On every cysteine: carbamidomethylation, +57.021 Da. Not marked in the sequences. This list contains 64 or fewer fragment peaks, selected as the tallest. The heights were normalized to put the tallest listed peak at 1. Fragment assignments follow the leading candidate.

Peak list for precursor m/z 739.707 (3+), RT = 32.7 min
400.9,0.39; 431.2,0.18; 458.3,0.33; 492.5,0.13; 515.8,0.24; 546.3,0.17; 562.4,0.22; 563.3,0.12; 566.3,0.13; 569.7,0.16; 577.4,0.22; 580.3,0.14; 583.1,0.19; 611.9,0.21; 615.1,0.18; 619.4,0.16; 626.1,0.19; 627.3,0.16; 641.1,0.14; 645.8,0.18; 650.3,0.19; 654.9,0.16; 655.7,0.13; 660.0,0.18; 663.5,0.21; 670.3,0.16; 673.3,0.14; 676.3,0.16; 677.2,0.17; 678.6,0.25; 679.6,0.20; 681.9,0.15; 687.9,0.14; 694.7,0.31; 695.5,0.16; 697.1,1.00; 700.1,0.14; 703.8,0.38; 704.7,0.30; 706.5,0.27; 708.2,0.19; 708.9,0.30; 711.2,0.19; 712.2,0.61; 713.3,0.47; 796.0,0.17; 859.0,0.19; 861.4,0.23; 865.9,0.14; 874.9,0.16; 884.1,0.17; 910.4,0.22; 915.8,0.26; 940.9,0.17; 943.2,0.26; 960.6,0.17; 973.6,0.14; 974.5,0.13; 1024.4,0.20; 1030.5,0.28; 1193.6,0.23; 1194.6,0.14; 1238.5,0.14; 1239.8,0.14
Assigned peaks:
| m/z | ion |
|---|---|
| 400.9 | y7^2 |
| 458.3 | y8^2 |
| 1030.5 | y9 |
| 515.8 | y9^2 |
| 1193.6 | y10 |
| 861.4 | b7 |
| 431.2 | b7^2 |
| 859.0 | b14^2 |
| 1194.6 | y10+i |
Best match: LRPM(+15.99)SM(+15.99)LYYDDGQNIIKK (confidence 0.90)
Chemical formula: C97H157N25O30S2
Calculated monoisotopic mass: 2216.0970 Da
Bonds covered: 6 of 17
Protein: Inhibin beta A chain (INHBA, P08476)
Protein positions: 396-413
Taxon: Homo sapiens
Measured neutral mass: 2216.099 Da

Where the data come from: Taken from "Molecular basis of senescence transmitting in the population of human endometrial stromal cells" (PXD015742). The biological material was derived from Homo sapiens. The sample: strain: endometrial stromal cells from menstrual blood; material: conditioned medium (secretome); treatment: untreated (young control); medium: serum-free DMEM/F12, 16 h conditioning. Peptides were produced with trypsin as the protease. Spectrometer: LTQ Orbitrap Velos. Low-resolution MS/MS; allow 0.5 m/z on fragment masses.